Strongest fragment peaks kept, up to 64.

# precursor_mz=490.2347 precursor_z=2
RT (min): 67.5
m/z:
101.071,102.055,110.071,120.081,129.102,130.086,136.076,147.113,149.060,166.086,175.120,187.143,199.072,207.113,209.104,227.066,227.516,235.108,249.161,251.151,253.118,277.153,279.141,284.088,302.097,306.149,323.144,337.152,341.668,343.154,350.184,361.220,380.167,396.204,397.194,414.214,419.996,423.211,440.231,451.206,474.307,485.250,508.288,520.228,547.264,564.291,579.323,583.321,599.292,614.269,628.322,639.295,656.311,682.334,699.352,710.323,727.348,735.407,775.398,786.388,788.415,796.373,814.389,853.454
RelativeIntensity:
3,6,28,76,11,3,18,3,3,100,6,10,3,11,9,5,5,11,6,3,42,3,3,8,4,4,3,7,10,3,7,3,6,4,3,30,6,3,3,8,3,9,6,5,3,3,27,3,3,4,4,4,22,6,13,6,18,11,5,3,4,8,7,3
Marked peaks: 166.086 (y1); 253.118 (y2); 277.153 (b2); 414.214 (b3); 485.250 (b4); 599.292 (b5); 656.311 (b6); 727.348 (b7); 814.389 (b8); 235.108 (y2-H2O); 306.149 (y3-H2O); 343.154 (y7-H2O++); 396.204 (b3-H2O); 639.295 (b6-NH3); 710.323 (b7-NH3); 796.373 (b8-H2O); 249.161 (a2); 628.322 (a6); 699.352 (a7); 786.388 (a8); 209.104 (internal HA); 251.151 (internal LH); 323.144 (internal HAN); 380.167 (internal HANG); 110.071 (immonium H); 120.081 (immonium F); 136.076 (immonium Y)
Ranked matches:
* YLHANGASF, confident
Modifications: none
Chemical formula: C45H62N12O13
Calculated mass: 978.4559 Da
Mass error: -1.1 ppm
Intensity explained: 68%
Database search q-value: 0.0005
Measured neutral mass: 978.455 Da

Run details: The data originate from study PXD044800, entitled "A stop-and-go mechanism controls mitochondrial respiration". Derived from Saccharomyces cerevisiae. The study asks how assembly of respiratory complex IV and ATP synthase (complex V) is coordinated in yeast mitochondria, identifying the protein Mra1 as a brake on complex IV assembly. Mitochondria from wild-type and knockout yeast were analysed by complexome profiling (blue-native gel slices) and by differential label-free proteomics of triplicate mitochondrial preparations. Sample details: material: mitochondria. The proteins had been digested by trypsin. These spectra were measured on Orbitrap Exploris 480.